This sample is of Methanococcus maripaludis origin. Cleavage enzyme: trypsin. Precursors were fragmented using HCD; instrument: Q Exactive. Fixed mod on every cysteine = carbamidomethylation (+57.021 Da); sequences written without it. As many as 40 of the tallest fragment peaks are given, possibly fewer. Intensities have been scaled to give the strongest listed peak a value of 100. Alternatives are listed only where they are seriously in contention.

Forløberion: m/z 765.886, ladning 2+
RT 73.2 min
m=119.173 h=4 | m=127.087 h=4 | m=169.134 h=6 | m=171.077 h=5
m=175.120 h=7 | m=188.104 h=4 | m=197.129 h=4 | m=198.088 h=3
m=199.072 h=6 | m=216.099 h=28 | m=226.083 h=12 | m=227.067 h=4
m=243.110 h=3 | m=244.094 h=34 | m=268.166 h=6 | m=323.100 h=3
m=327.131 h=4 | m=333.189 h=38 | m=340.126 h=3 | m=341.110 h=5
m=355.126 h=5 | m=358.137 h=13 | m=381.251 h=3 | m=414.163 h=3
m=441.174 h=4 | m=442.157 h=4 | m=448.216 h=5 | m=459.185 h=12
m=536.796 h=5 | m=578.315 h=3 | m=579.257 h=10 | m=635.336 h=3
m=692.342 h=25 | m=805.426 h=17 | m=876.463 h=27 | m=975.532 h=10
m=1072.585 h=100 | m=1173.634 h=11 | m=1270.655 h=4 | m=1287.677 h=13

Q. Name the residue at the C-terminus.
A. Arginine, written R.

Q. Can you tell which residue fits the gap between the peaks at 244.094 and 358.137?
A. Gap: 114.043 | Match: asparagine (N) | Residue mass: 114.043

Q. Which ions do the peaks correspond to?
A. 175.120 (y1), 333.189 (y3), 448.216 (y4), 579.257 (y5), 692.342 (y6), 805.426 (y7), 876.463 (y8), 975.532 (y9), 1072.585 (y10), 536.796 (y10^2), 1173.634 (y11), 1287.677 (y12), 244.094 (b2), 358.137 (b3), 459.185 (b4), 578.315 (y11-H2O^2), 1270.655 (y12-NH3), 635.336 (y12-H2O^2), 226.083 (b2-H2O), 227.067 (b2-NH3), 340.126 (b3-H2O), 341.110 (b3-NH3), 441.174 (b4-H2O), 442.157 (b4-NH3), 216.099 (a2), 169.134 (int. PV-CO), 197.129 (int. PV), 268.166 (int. PVA), 381.251 (int. PVAI)

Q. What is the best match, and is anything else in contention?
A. NENTPVAILMDGTR
Probability: 0.99

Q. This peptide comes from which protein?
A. uroporphyrinogen-III C-methyltransferase (HNP85_000670, A0A8T4H0G4), residues 189 to 202; it is shared, with other genes numbering 9.

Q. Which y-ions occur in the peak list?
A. y1, y3, y4, y5, y6, y7, y8, y9, y10, y11 and y12.

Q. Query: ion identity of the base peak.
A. m/z 1072.585 is due to y10, that is, the last 10 residues (PVAILMDGTR), charge 1+.